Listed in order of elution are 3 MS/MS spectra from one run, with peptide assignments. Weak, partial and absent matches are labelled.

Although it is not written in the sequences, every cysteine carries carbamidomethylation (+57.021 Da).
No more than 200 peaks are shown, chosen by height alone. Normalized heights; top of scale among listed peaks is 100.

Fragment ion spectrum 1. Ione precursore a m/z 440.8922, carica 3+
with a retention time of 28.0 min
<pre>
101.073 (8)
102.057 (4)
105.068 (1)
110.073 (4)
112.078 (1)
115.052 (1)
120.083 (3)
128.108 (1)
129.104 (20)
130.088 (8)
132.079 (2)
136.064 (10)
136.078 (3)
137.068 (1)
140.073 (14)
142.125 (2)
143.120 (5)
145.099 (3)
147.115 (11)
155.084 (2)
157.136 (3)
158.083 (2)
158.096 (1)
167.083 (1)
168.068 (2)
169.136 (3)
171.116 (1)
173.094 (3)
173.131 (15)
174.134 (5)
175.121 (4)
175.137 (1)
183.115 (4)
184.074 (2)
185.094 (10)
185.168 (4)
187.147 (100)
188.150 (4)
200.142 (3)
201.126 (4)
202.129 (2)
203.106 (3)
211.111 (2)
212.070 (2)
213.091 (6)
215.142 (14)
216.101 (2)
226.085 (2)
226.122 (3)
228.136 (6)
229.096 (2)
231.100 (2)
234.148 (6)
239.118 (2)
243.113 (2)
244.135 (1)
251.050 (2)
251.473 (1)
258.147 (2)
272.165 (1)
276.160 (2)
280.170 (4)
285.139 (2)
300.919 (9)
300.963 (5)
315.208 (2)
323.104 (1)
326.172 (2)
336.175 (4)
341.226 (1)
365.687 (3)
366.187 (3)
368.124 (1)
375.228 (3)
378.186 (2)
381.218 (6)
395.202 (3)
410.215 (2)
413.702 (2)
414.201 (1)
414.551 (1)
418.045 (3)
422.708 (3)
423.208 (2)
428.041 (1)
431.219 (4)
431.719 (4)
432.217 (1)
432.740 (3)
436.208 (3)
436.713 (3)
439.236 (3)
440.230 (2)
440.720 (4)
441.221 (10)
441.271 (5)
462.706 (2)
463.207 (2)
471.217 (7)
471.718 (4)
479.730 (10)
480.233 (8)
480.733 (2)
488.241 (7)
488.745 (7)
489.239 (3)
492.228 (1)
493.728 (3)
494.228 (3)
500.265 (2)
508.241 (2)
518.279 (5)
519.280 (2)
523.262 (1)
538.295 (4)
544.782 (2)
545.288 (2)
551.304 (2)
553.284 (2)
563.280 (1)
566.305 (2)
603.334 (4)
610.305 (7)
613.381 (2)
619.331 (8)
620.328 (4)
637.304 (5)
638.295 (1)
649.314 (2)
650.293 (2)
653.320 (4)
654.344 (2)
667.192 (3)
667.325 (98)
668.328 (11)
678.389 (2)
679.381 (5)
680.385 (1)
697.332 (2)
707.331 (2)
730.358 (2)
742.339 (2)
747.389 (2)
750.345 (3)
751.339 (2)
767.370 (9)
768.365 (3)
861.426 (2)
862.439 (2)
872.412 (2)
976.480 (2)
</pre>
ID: ETLNNQTHFSK via the M+2 peak
Estimated confidence: near certain
PTMs: none; Chemical formula: C56H87N17O20
Peak annotations:
immonium Q 101.073
a1 102.057
immonium H 110.073
immonium F 120.083
y1-H2O 129.104
y1-NH3 130.088
y1 147.115
a2 203.106
b2-H2O 213.091
b2 231.100
y2 234.148
b3-H2O 326.172
y6-NH3++ 365.687
y6-NH3++ isotope 366.187
y3 381.218
y7-NH3++ 422.708
y7-NH3++ isotope 423.208
y7++ 431.219
y7++ isotope 431.719
y7++ 2nd isotope 432.217
y8-NH3++ 479.730
y8-NH3++ isotope 480.233
y8-NH3++ 2nd isotope 480.733
y8++ 488.241
y8++ isotope 488.745
y4-H2O 500.265
y4 518.279
y4 isotope 519.280
y9++ 544.782
y9++ isotope 545.288
y5 619.331
y5 isotope 620.328
y6-NH3 730.358
y6 747.389
y7 861.426

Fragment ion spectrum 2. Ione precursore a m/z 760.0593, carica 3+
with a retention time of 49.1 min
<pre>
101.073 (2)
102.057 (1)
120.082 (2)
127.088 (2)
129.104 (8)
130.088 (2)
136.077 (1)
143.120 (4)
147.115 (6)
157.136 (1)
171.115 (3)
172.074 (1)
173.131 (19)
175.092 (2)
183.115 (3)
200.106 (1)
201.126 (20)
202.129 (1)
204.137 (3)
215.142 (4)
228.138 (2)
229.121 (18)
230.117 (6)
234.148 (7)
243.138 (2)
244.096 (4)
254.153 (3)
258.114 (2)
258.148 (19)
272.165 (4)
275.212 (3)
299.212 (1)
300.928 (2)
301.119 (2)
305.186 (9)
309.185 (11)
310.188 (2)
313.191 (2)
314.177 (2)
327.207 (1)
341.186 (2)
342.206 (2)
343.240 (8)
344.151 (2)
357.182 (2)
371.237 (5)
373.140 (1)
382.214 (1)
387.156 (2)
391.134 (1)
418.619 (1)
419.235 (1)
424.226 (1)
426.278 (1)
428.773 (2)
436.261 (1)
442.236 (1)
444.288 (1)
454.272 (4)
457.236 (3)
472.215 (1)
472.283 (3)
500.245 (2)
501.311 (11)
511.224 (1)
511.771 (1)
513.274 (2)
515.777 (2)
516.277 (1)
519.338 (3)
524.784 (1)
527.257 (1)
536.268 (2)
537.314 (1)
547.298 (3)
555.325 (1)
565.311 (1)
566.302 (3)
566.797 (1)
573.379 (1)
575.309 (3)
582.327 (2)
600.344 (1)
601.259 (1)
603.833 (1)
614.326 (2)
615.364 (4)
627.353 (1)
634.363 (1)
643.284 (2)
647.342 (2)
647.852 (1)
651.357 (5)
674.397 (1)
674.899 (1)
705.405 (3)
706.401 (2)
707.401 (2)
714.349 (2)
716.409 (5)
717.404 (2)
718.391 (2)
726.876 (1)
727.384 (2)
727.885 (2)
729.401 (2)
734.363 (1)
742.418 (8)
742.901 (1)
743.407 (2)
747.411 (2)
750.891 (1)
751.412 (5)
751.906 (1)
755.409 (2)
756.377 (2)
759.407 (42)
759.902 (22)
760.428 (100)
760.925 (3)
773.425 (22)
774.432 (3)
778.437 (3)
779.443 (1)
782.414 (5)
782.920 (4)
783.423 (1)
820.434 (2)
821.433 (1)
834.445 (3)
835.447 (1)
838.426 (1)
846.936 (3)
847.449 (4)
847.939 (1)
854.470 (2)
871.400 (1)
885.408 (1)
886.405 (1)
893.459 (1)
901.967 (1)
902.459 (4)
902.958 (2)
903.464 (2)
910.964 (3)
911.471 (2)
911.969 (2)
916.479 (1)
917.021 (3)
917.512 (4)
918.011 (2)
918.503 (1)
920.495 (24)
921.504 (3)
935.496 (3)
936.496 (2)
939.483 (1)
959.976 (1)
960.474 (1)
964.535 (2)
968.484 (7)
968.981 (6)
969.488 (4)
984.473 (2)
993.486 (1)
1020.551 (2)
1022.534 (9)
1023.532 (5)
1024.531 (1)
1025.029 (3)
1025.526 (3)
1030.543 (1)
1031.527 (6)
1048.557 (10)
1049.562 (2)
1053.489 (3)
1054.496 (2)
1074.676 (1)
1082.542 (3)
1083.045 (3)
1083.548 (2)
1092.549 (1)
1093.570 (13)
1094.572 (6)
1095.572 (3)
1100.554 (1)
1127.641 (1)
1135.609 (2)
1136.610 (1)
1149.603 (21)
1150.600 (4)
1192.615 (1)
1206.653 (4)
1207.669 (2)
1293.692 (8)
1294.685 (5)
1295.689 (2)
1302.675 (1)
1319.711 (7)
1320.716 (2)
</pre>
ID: IDIDQEGNVSIASTEADMIKK via the M+1 peak
Estimated confidence: near certain
PTMs: none; Chemical formula: C95H161N25O37S
Peak annotations:
immonium Q 101.073
immonium E 102.057
y1-H2O 129.104
y1-NH3 130.088
y1 147.115
a2 201.126
a2 isotope 202.129
b2 229.121
int. SIA-H2O 254.153
int. SIA 272.165
y2 275.212
int. EGN 301.119
b3 342.206
int. DID 344.151
int. IDQ 357.182
int. VSIA 371.237
int. DQE 373.140
b4 457.236
y9++ 511.771
y4 519.338
y11++ 603.833
y5 634.363
y12++ 647.342
y6 705.405
b6 714.349
y15++ 782.414
y15++ isotope 782.920
y15++ 2nd isotope 783.423
y7 834.445
y7 isotope 835.447
y16-NH3++ 838.426
y16++ 846.936
b8 885.408
b8 isotope 886.405
y17-H2O++ 901.967
y17-NH3++ 902.459
y17-NH3++ isotope 902.958
y17-NH3++ 2nd isotope 903.464
y17++ 910.964
y17++ isotope 911.471
y17++ 2nd isotope 911.969
y8 935.496
y8 isotope 936.496
y18-NH3++ 959.976
y18-NH3++ isotope 960.474
y18++ 968.484
y18++ isotope 968.981
y18++ 2nd isotope 969.488
b9 984.473
y9 1022.534
y9 isotope 1023.532
y9 2nd isotope 1024.531
y19++ 1025.029
y19++ isotope 1025.526
b10-H2O 1053.489
b10-H2O isotope 1054.496
y20++ 1082.542
y20++ isotope 1083.045
y20++ 2nd isotope 1083.548
y10 1093.570
y10 isotope 1094.572
y10 2nd isotope 1095.572
y11 1206.653
y12 1293.692
y12 isotope 1294.685
y12 2nd isotope 1295.689

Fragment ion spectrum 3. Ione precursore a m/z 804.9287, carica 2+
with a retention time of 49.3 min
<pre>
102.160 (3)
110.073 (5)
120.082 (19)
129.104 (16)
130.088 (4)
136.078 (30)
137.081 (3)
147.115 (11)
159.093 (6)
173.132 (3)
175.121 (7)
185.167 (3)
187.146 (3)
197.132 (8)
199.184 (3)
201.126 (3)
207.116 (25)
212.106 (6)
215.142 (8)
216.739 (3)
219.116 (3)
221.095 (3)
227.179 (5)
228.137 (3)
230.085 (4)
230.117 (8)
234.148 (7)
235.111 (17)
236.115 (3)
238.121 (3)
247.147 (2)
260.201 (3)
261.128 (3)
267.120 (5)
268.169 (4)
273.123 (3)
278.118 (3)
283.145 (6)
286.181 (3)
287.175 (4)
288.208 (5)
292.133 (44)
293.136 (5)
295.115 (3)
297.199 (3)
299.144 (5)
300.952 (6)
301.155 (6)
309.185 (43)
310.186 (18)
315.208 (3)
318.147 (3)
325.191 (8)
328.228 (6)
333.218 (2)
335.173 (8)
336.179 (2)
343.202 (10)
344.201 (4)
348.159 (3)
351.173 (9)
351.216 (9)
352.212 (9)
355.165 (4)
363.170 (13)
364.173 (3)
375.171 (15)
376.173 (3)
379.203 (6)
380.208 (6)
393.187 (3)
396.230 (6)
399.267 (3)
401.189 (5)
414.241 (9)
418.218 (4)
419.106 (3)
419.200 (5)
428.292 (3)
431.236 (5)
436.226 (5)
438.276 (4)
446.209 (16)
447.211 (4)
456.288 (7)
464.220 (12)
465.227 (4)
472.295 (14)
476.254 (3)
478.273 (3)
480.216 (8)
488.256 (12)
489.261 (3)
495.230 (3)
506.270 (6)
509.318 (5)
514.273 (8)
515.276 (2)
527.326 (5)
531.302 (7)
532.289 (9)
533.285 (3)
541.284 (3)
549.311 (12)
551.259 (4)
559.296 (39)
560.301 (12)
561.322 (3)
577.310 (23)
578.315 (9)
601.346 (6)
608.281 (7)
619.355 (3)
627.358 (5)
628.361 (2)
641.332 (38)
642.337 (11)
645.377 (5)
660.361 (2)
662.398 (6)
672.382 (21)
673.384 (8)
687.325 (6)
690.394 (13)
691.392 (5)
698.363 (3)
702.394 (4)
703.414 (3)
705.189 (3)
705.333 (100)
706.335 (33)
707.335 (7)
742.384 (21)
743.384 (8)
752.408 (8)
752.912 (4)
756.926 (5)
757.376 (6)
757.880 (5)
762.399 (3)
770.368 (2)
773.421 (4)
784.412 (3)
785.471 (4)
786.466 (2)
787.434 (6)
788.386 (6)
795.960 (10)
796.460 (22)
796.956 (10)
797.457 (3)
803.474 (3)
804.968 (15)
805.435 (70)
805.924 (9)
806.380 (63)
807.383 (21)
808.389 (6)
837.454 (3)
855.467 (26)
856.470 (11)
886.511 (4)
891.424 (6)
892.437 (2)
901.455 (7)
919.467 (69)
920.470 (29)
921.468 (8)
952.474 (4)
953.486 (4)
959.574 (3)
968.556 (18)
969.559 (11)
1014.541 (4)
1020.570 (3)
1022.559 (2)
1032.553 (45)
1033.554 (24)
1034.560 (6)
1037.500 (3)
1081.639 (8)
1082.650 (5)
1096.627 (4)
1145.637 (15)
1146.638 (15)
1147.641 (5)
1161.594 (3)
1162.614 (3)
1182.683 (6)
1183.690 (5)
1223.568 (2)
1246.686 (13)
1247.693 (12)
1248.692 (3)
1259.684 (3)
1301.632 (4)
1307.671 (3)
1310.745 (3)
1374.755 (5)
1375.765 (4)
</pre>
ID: unknown

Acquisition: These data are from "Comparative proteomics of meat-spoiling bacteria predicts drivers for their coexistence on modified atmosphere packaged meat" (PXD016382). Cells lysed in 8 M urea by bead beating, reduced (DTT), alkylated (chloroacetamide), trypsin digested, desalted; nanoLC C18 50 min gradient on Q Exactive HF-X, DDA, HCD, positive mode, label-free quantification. The sample: material: bacterial cells; medium: meat simulation medium; time: exponential growth phase. Protease for the digest: trypsin. Fragmentation was carried out by HCD, with Q Exactive HF-X as the instrument.